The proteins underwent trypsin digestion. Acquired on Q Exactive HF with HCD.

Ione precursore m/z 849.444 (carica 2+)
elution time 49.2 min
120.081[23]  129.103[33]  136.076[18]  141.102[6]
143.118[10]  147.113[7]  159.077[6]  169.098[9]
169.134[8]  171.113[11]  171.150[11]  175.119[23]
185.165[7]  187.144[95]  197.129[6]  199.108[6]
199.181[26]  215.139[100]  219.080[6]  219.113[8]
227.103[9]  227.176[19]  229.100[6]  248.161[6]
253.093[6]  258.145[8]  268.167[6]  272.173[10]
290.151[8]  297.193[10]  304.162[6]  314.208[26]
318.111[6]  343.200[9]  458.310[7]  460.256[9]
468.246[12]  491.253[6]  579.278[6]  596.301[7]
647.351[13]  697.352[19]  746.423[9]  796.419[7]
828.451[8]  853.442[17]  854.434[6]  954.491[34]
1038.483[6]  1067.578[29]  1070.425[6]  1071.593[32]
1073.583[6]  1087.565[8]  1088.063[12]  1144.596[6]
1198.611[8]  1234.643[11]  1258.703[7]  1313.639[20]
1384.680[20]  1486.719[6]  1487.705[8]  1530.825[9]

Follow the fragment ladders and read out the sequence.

A neutral mass of 1696.873 Da follows from the precursor at m/z 849.444 with charge 2+.

y ions read from the C-terminal end; the starting point is water plus a proton (19.018):
y1 147.113: +128.095 = K
y2 248.161: +101.048 = T
y4 468.246: +220.085 = a gap, perhaps G + Y
y5 596.301: +128.055 = Q
y6 697.352: +101.051 = T
y7 796.419: +99.067 = V
y8 853.442: +57.023 = G
y9 954.491: +101.049 = T
y10 1067.578: +113.087 = L/I
y11 1198.611: +131.033 = M
y12 1313.639: +115.028 = a mass that would fit D
y13 1384.680: +71.041 = A
The last y ion falls 313.20 short of MH+, which corresponds to a stretch of undetermined residues

Reading the b ions from the N-terminus, with a proton (1.007) as the start:
b2 215.139: +214.132 = a gap, perhaps L/I + T
b3 314.208: +99.069 = V

Result: {214.132}VA{115.028}MLTGVTQ{220.085}TK, incomplete where a mass is shown. L = Leu or Ile.

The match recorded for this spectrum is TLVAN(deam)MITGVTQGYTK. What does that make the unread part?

214.132: TL, 214.132 by calculation
115.028: N(deam), 115.027 by calculation
220.085: GY, 220.085 by calculation
The peptide's calculated mass is 1696.871 Da.

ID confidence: 99%
Fragment annotation:
215.139,b2
187.144,a2
954.491,y9
129.103,y1-H2O
1067.578,y10
314.208,b3
1384.680,y13
1313.639,y12
697.352,y6
136.076,Y immonium
853.442,y8
468.246,y4
171.113,int VA
143.118,int VA-CO
1198.611,y11
258.145,int TGV
596.301,y5
147.113,y1
796.419,y7
197.129,b2-H2O
318.111,int AN(deam)M
579.278,y5-NH3
159.077,int TG
248.161,y2